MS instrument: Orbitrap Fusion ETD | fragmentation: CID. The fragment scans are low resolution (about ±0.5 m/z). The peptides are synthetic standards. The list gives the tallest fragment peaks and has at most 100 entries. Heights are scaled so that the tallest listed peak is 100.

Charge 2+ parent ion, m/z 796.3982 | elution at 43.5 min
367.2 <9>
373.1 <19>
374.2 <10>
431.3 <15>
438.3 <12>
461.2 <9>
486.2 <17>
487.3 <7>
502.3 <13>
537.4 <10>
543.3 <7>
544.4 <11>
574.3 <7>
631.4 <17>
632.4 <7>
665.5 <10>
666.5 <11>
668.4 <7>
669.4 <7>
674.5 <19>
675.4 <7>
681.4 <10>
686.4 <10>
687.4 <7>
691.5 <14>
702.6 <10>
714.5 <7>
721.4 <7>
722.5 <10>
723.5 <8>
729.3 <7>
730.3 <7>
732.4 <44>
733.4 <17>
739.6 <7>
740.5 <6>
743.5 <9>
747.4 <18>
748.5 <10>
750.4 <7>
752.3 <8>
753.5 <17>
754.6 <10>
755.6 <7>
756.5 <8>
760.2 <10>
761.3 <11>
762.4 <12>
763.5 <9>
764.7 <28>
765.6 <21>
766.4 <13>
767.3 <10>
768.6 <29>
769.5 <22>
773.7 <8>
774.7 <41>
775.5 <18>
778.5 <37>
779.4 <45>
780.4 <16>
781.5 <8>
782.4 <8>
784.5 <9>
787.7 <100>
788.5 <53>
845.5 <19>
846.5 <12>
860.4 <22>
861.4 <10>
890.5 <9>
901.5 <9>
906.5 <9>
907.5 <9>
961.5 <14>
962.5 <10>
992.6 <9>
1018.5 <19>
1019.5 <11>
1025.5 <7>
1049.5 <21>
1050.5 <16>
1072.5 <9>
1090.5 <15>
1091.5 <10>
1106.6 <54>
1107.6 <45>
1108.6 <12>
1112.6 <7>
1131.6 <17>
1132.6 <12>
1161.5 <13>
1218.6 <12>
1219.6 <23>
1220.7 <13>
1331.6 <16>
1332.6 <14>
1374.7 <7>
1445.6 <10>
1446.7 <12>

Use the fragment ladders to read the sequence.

Precursor: m/z 796.3982; charge: 2+; neutral mass: 1590.782 Da.

y ladder as read from the C-terminus, with water plus a proton (19.018) as the base:
y? 502.3: +483.3 = a gap, left open
y? 631.4: +129.1 = E
y? 732.4: +101.0 = T
y? 845.5: +113.1 = L/I
y? 992.6: +147.1 = F
y? 1049.5: +56.9 = G
y? 1106.6: +57.1 = G
y? 1219.6: +113.0 = L/I
From the last y ion to the intact peptide (MH+): 372.2 = perhaps W + W

From a start of one proton (1.007), the b ions read from the N-terminal end:
b? 373.1: +372.1 = perhaps W + W
b? 486.2: +113.1 = L/I
b? 543.3: +57.1 = G
b? 747.4: +204.1 = a gap that could be F + G, or G + M(+15.99)
b? 860.4: +113.0 = L/I
b? 961.5: +101.1 = T
b? 1090.5: +129.0 = E
b? 1218.6: +128.1 = K/Q
b? 1331.6: +113.0 = L/I
b? 1445.6: +114.0 = N
(MH+ - H2O) less the final b ion: 128.2 = K/Q

These steps get as far as (372.1 Da)LGGFLTE(K/Q)LN(K/Q), leaving the gaps open. Each L may be isoleucine.

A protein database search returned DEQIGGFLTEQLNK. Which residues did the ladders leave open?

- DEQ: calculated 372.128, observed 372.1
Total: 1590.789 Da calculated, 1590.782 Da from the precursor.

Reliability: fairly confident
Peaks accounted for:
  502.3 y4+
  631.4 y5+
  732.4 y6+
  845.5 y7+
  992.6 y8+
  1049.5 y9+
  1106.6 y10+
  1219.6 y11+
  674.5 y12++
  373.1 b3+
  486.2 b4+
  543.3 b5+
  747.4 b7+
  860.4 b8+
  961.5 b9+
  1090.5 b10+
  1218.6 b11+
  1331.6 b12+
  1445.6 b13+
  729.3 b7-H2O+
  1072.5 b10-H2O+
  787.7 parent-H2O++
  487.3 b4+ isotope
  632.4 y5+ isotope
  733.4 y6+ isotope
  748.5 b7+ isotope
  846.5 y7+ isotope
  861.4 b8+ isotope
  962.5 b9+ isotope
  1050.5 y9+ isotope
  1091.5 b10+ isotope
  1107.6 y10+ isotope
  1220.7 y11+ isotope
  1332.6 b12+ isotope